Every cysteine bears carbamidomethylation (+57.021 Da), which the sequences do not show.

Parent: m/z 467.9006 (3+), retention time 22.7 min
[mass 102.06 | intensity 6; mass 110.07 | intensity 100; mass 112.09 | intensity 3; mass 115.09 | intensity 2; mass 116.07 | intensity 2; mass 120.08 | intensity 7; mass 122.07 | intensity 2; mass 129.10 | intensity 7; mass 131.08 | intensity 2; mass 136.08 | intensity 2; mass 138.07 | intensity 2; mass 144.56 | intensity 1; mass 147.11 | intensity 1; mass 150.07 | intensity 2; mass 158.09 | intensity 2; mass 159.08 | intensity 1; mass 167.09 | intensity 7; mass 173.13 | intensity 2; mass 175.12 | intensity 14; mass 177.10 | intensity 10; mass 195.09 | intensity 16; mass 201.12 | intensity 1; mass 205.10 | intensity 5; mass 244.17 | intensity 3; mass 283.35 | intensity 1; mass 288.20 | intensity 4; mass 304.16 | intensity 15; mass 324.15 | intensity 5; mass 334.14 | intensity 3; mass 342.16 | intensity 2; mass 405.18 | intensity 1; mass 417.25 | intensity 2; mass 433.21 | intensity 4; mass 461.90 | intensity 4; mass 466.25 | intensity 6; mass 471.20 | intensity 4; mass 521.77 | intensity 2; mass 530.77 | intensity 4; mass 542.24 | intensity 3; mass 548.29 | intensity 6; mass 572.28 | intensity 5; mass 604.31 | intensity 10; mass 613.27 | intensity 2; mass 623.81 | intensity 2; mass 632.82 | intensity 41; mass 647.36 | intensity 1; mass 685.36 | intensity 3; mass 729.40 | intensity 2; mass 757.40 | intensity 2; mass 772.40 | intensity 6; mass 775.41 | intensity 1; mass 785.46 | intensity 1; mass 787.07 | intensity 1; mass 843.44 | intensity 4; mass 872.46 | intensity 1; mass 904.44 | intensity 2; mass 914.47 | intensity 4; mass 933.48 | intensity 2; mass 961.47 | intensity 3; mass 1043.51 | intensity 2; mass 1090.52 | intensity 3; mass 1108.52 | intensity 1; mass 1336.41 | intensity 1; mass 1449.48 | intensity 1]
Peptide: HGFEAASIREER (0.99)
PTMs: none
Monoisotopic mass: 1400.6797 Da
Share of listed intensity explained: 83%
Cleavages seen: 9 of 11
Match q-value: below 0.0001
From protein: Myosin-10 (LOC127356306, A0A8C4I0B1)
Position in protein: 43-54
Taxon: Dicentrarchus labrax
Measured neutral mass: 1400.680 Da
Residues whose order the peaks leave open: S7-R9
Annotated peaks:
y1	175.12
y2	304.16
y3	433.21
y8++	466.25
y9++	530.77
y10++	604.31
y11++	632.82
b2	195.09
b3	342.16
b4	471.20
b5	542.24
b6	613.27
y1-NH3	158.09
y4-NH3	572.28
y5-NH3	685.36
y6-NH3	772.40
y7-NH3	843.44
y8-NH3	914.47
y9-NH3	1043.51
y9-H2O++	521.77
b3-H2O	324.15
a2	167.09
p-H2O+++	461.90
internal-AS-CO	131.08
internal-AS	159.08
internal-SI-CO	173.13
internal-GF-CO	177.10
internal-SI	201.12
internal-GF	205.10
internal-GFE	334.14
internal-GFEA	405.18
E immonium	102.06
H immonium	110.07
R-NH3 immonium	112.09
F immonium	120.08

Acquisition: Organism: Dicentrarchus labrax. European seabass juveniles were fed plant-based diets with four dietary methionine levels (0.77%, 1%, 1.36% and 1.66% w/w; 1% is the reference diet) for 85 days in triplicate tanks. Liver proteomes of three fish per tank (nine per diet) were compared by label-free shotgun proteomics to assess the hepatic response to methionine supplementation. Conditions of this sample: material: liver; time: 85 days of feeding. Digestion of the proteins employed trypsin. Measured on Q Exactive.